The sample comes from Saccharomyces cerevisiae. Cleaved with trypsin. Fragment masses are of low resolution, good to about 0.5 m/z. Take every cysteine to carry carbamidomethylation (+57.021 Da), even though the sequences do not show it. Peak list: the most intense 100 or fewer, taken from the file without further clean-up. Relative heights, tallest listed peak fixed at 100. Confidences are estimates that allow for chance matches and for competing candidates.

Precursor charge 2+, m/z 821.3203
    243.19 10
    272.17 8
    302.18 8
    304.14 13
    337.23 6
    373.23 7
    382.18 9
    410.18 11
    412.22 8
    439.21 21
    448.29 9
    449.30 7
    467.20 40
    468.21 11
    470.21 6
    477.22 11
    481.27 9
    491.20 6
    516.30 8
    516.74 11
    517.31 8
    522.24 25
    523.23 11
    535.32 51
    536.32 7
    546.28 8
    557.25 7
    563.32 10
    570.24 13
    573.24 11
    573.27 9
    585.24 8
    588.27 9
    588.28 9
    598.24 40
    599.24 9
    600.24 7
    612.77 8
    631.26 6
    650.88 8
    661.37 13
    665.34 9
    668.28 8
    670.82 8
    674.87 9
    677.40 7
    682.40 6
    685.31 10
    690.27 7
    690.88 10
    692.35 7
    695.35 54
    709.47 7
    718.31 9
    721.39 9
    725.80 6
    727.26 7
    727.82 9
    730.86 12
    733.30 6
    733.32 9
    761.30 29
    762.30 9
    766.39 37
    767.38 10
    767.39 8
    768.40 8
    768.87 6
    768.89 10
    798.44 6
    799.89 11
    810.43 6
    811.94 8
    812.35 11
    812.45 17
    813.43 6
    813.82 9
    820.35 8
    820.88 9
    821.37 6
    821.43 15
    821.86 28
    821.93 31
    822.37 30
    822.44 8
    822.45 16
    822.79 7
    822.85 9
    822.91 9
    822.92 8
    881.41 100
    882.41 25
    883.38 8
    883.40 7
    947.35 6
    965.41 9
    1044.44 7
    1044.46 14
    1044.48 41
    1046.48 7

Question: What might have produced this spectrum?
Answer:
* GMDYMYDACSTTAR, probability 0.99

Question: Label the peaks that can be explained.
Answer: y4 at 448.29, y5 at 535.32, y6 at 695.35, y7 at 766.39, y8 at 881.41, y9 at 1044.48, y10(2+) at 588.27, b3 at 304.14, b4 at 467.20, b5 at 598.24, b6 at 761.30, b8 at 947.35, y5-H2O at 517.31, y6-H2O at 677.40, a4 at 439.21, a5 at 570.24, a6 at 733.32, precursor-H2O(2+) at 812.45, b4 isotope at 468.21, y5 isotope at 536.32, b5 isotope at 599.24, b6 isotope at 762.30, y7 isotope at 767.38, y8 isotope at 882.41

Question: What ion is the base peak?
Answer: Assignment for m/z 881.41: y8, i.e. the last 8 residues (DACSTTAR), charge 1+.

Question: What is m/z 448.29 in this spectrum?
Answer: For m/z 448.29, the assignment is y4: the last 4 residues (TTAR), charge 1+.